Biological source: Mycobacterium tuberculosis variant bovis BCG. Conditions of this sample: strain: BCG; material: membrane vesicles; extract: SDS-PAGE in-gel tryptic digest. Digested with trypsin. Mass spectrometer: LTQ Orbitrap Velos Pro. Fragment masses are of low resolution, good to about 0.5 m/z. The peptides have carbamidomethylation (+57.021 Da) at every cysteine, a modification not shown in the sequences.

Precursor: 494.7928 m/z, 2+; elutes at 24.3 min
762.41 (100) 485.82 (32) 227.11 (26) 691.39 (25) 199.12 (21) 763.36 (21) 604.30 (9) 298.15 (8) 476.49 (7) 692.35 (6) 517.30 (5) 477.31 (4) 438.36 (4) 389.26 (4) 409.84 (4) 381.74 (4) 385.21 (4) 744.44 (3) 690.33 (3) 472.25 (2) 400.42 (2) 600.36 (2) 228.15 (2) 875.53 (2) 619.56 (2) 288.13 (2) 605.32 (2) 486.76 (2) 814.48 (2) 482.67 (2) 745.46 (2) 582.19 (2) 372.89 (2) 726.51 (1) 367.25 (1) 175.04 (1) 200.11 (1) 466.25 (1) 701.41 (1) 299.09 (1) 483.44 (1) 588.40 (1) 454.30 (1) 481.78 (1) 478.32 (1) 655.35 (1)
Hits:
1) LLASSQTLR, probability 0.99
Modifications: none
Molecular formula: C42H77N13O14
Theoretical neutral mass: 987.5713 Da
Bond coverage: 6 of 8
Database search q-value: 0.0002
Source protein: Uncharacterized protein Rv1320c (Rv1320c, P9WQ29)
Species: Mycobacterium tuberculosis
Annotation: 199.12 is a2 | 227.11 is b2 | 298.15 is b3 | 381.74 is y7^2 | 385.21 is b4 | 389.26 is y3 | 438.36 is y8^2 | 472.25 is b5 | 485.82 is precursor-18^2 | 517.30 is y4 | 600.36 is b6 | 604.30 is y5 | 605.32 is y5 13C | 691.39 is y6 | 692.35 is y6 13C | 744.44 is y7-18 | 762.41 is y7 | 763.36 is y7 13C